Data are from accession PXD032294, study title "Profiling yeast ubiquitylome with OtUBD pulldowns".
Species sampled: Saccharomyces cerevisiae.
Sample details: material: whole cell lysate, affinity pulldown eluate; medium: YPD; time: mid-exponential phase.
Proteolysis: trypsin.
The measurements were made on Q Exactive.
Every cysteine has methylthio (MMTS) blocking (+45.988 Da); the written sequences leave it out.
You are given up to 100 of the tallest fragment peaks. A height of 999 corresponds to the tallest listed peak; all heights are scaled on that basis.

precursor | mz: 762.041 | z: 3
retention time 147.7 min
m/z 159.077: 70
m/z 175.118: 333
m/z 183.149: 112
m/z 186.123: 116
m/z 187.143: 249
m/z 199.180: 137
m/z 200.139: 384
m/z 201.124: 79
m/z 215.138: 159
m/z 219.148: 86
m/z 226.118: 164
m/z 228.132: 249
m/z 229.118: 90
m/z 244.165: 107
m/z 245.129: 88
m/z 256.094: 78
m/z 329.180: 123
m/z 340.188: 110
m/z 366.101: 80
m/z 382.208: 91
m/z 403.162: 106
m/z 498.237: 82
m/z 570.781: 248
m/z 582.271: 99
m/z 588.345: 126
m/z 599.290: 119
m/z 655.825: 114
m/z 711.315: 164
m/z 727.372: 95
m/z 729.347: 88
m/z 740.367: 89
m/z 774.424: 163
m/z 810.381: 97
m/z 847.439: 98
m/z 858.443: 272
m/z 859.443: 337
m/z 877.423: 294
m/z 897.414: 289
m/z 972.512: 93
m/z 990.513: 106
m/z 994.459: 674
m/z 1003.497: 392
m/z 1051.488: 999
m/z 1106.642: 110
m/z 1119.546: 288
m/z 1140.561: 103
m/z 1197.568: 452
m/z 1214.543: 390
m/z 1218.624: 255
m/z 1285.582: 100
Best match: NLTAVGVDASAAYGPSVEEMFR - 90%
Calculated mass: 2283.0841 Da; Intensity explained: 48%; Cleavages seen: 11 of 21; From protein: ATP-dependent permease PDR12 (PDR12, Q02785); Position in protein: 118-139; Organism: Saccharomyces cerevisiae; Neutral mass: 2283.101 Da; Residues the ladder does not order: N1-L2, A4-A11, E19-F21
Fragment matches: {"159.08": "internal AS", "175.12": "y1", "187.14": "internal LT-CO", "200.14": "a2", "201.12": "internal VE-CO", "215.14": "internal LT", "228.13": "b2", "229.12": "internal VE", "329.18": "b3", "382.21": "b4-H2O", "582.27": "y4", "711.32": "y5", "810.38": "y6", "897.41": "y7", "994.46": "y8", "1051.49": "y9", "1214.54": "y10", "1285.58": "y11"}